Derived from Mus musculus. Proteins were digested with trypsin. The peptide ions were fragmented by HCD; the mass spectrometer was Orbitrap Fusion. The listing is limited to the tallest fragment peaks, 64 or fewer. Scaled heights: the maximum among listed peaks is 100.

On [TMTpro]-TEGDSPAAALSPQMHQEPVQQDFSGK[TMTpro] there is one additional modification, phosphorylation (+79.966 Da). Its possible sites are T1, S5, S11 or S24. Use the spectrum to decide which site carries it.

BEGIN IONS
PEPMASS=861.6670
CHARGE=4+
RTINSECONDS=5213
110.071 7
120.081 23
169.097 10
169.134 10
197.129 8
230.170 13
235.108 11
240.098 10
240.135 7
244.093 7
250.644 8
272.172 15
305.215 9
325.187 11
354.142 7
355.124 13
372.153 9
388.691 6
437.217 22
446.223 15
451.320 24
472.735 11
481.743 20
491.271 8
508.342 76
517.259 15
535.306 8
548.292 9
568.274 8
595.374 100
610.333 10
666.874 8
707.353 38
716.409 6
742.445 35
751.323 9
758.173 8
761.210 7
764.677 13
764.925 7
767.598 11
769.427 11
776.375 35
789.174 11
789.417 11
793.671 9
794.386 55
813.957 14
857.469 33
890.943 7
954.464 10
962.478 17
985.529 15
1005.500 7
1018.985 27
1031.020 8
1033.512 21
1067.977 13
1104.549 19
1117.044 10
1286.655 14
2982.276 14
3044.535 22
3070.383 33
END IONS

Position of the modification: S11. Written out: [TMTpro]-TEGDSPAAALS[Phospho]PQMHQEPVQQDFSGK[TMTpro]. A fit to b5 at 794.386, b8 at 1033.512 and b9 at 1104.549 is obtained with S11 and not with S5. Putting the modification on S11 matches b4 at 707.353, b5 at 794.386 and b8 at 1033.512; putting it on T1 does not. Judged by y3 at 595.374, y4 at 742.445 and y5 at 857.469, the fit is to S11 and not to S24.

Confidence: 99%
Peak identities: 595.374 y3, 508.342 y2, 794.386 b5, 707.353 b4, 742.445 y4, 776.375 b5-H2O, 857.469 y5, 1018.985 b17-H3PO4(2+), 451.320 y1, 120.081 F immonium, 1033.512 b8, 1104.549 b9, 962.478 b7, 985.529 y6, 1286.655 b11-H3PO4, 1067.977 b17(2+), 325.187 PVQ internal, 235.108 FS internal, 169.134 PV-CO internal, 954.464 b16-H3PO4(2+), 1117.044 b19-H3PO4(2+), 169.097 PA internal, 372.153 QQD internal, 751.323 PQMHQE internal, 305.215 tag ion, 548.292 y7-H2O(2+), 568.274 PVQQD internal, 197.129 PV internal, 535.306 b2, 110.071 H immonium, 240.135 PAA internal, 244.093 QD internal